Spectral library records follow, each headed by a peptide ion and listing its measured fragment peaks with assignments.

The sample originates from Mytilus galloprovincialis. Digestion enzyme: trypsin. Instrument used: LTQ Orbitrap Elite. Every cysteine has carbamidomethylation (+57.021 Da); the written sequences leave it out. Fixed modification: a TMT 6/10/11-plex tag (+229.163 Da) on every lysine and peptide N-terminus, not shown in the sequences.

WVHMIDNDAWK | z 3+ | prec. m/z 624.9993
104.05;9 [immonium M]
110.07;60 [immonium H]
120.08;4
159.09;8 [immonium W]
166.06;2
175.12;4
188.16;1
216.32;2
217.14;7
230.08;3 [internal DN]
230.17;31 [tag ion]
248.18;2
253.24;34
255.25;2
255.26;29
259.27;34
280.99;2
318.15;1
326.69;3 [b3++]
345.10;4 [internal DND]
351.31;3
376.28;40 [y1]
386.26;3
388.25;6 [a1]
416.25;34 [b1]
433.30;4
468.20;2
487.32;11 [a2]
514.31;1
515.32;100 [b2]
562.36;28 [y2]
580.36;3
612.40;1
633.39;18 [y3]
643.37;2
645.32;2
652.38;53 [b3]
656.63;2
657.85;2
682.51;2
709.27;1
722.43;1
748.42;8 [y4]
783.42;6 [b4]
819.50;3
845.44;1 [y5-NH3]
856.42;4
862.46;6 [y5]
892.50;2
932.16;2
977.49;11 [y6]
1008.86;2
1063.61;2
1090.56;4 [y7]
1094.61;2
1146.51;3
1148.42;2
1240.58;3
1459.80;2
1504.60;3
1598.38;2
1639.97;2
1812.80;2
1839.99;3
Certainty: 0.99